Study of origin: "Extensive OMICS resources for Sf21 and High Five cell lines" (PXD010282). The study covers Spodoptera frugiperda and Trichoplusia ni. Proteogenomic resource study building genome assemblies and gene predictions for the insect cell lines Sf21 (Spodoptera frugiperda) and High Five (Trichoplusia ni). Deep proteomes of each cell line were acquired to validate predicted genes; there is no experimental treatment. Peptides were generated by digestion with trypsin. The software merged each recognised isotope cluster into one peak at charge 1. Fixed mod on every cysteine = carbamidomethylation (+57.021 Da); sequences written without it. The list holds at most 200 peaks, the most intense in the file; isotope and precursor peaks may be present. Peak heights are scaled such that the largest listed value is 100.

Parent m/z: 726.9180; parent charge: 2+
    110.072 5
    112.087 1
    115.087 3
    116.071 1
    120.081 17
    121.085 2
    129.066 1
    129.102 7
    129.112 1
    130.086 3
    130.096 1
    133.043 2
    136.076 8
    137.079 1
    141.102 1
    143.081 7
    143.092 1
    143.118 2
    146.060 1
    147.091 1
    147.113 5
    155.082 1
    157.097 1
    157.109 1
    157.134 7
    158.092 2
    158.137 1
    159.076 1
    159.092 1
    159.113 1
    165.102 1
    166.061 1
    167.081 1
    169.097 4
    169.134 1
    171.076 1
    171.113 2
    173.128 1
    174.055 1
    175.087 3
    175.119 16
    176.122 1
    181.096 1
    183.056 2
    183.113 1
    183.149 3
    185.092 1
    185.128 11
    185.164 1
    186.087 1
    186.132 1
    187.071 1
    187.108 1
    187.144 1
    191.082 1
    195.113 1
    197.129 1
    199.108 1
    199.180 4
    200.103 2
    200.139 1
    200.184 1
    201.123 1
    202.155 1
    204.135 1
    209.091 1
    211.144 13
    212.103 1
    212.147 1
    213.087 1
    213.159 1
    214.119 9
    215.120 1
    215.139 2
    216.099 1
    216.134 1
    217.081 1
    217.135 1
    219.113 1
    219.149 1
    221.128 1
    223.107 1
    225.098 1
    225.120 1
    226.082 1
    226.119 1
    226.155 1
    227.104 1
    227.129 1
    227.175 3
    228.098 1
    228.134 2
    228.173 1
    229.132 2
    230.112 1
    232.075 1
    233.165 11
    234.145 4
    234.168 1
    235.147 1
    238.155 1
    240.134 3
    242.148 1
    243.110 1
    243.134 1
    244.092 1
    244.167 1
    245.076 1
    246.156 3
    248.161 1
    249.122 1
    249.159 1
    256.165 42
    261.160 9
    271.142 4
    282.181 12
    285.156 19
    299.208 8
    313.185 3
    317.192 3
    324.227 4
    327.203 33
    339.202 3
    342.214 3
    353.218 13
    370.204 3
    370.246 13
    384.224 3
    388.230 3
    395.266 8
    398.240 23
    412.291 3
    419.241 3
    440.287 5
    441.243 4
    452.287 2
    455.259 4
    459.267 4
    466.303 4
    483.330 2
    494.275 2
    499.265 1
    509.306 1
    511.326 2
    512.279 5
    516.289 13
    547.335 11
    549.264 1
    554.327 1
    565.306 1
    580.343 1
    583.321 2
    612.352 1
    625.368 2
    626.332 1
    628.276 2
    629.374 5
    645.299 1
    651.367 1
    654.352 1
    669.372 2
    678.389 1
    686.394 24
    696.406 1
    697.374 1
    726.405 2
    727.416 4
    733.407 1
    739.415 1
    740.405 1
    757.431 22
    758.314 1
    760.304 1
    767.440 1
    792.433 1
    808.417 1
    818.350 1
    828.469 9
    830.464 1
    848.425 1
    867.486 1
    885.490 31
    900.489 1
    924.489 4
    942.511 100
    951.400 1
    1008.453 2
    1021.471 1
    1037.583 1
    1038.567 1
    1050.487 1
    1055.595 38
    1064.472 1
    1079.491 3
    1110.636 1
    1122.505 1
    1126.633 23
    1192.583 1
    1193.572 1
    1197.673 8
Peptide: AALAALGGAAGLGAAAAR - very strong, 99%
Chemical formula: C62H109N21O19; Calculated monoisotopic mass: 1451.8209 Da; Share of listed intensity explained: 64%; Backbone bonds with an ion: 16 of 17; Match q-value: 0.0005; Residues the ladder does not order: none
Identified fragments:
  112.087 immonium R-NH3
  115.087 a2
  129.066 int GA
  129.112 immonium R
  143.081 b2
  143.118 int LG-CO
  157.109 y1-H2O
  157.134 int AL-CO
  158.092 y1-NH3
  158.137 int AL-CO isotope
  171.113 int LG
  175.119 y1
  176.122 y1 isotope
  185.128 int AL
  186.087 int GGA
  186.132 int AL isotope
  200.103 int GAA
  214.119 int AAA
  215.120 int AAA isotope
  228.134 int LGG
  228.173 a3
  229.132 y2-NH3
  238.155 b3-H2O
  242.148 int ALG
  246.156 y2
  256.165 b3
  271.142 int GAAA
  285.156 int AAAA
  299.208 a4
  313.185 int AALG
  317.192 y3
  327.203 b4
  370.246 a5
  388.230 y4
  398.240 b5
  459.267 y5
  483.330 a6
  499.265 y6-NH3
  511.326 b6
  516.289 y6
  612.352 y7-NH3
  625.368 b8
  629.374 y7
  669.372 y8-NH3
  678.389 b9-H2O
  686.394 y8
  696.406 b9
  740.405 y9-NH3
  757.431 y9
  767.440 b10
  828.469 y10
  885.490 y11
  942.511 y12
  1038.567 y13-NH3
  1055.595 y13
  1126.633 y14
  1197.673 y15